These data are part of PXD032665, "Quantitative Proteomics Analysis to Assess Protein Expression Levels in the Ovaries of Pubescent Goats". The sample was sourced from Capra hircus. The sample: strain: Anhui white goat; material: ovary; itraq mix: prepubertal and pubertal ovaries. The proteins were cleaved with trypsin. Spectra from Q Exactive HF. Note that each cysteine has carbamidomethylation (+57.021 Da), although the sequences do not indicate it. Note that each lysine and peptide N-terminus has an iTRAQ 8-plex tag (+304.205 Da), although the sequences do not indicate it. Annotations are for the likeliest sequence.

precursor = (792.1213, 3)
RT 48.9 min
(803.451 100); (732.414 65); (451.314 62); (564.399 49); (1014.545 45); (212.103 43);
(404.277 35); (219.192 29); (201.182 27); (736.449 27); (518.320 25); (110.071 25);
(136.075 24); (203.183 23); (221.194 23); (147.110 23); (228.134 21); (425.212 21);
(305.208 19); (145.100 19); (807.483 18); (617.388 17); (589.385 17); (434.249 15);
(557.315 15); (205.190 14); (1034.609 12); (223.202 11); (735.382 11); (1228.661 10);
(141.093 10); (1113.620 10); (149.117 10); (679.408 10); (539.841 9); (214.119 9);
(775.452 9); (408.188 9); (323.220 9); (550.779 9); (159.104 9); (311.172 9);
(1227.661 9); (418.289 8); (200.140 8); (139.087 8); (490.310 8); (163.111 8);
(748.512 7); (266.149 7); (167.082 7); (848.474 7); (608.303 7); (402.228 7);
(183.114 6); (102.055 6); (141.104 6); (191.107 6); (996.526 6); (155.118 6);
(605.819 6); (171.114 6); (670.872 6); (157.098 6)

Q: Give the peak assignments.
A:
* 451.314 = y1 +K
* 564.399 = y2 +L
* 736.449 = y4 +GN[Deamidated]
* 807.483 = y5 +A
* 1034.609 = y8 +GGL
* 404.277 = b1 +V
* 518.320 = b2 +N
* 617.388 = b3 +V
* 732.414 = b4 +D
* 803.451 = b5 +A
* 1014.545 = b7 +PN
* 1113.620 = b8 +V
* 1227.661 = b9 +N
* 996.526 = b7-H2O
* 775.452 = a5
* 171.114 = int(IG)
* 200.140 = int(NI-CO)
* 212.103 = int(PN)
* 214.119 = int(NV)
* 228.134 = int(NI)
* 311.172 = int(PNV)
* 425.212 = int(PNVN)
* 305.208 = whole tag
* 1228.661 = b9+i

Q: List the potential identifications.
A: VNVDAPNVNIGGLAGN[Deamidated]LK
Match probability: 98%
Runners-up: nothing close

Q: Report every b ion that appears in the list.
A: b1, b2, b3, b4, b5, b7, b8 and b9.

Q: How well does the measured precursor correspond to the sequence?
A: Since the calculated m/z is 792.1232, the error works out to -2.4 ppm.

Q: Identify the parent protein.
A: AHNAK nucleoprotein (AHNAK, A0A452EQJ4), residues 597 to 614; the same sequence is also encoded elsewhere (other genes: 1).